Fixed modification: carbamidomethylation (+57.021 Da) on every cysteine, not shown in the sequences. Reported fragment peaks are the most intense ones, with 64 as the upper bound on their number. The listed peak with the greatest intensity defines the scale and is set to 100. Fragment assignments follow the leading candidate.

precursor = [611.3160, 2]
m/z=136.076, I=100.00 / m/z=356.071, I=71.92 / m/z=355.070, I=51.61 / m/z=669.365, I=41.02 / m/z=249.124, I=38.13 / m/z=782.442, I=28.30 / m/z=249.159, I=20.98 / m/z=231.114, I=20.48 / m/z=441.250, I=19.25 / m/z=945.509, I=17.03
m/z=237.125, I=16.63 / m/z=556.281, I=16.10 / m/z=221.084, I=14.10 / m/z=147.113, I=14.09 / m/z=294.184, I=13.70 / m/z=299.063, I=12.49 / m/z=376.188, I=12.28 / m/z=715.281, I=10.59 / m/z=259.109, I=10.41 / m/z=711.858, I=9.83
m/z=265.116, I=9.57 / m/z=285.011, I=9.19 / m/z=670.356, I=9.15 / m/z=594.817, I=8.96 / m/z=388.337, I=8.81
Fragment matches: 136.076 [imm. Y], 147.113 [y1], 249.124 [a2], 259.109 [b2-H2O], 294.184 [y2], 376.188 [int. IDF], 441.250 [y3], 556.281 [y4], 669.365 [y5], 782.442 [y6], 945.509 [y7]
Putative IDs: {"EFYIIDFFK": "99%"}
Modified residues: none | Monoisotopic mass: 1220.6118 Da | Explained intensity: 53% | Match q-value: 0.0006 | Measured neutral mass: 1220.617 Da

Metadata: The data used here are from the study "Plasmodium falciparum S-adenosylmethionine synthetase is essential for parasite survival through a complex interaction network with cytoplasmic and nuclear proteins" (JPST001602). Sample conditions: organism: Plasmodium falciparum; strain: NF54; extract: streptavidin pull-down of biotinylated proteins; method: nanoLC-MS/MS Orbitrap Exploris 480 DDA positive mode. Proteins were cut into peptides with trypsin. Fragmentation mode: HCD.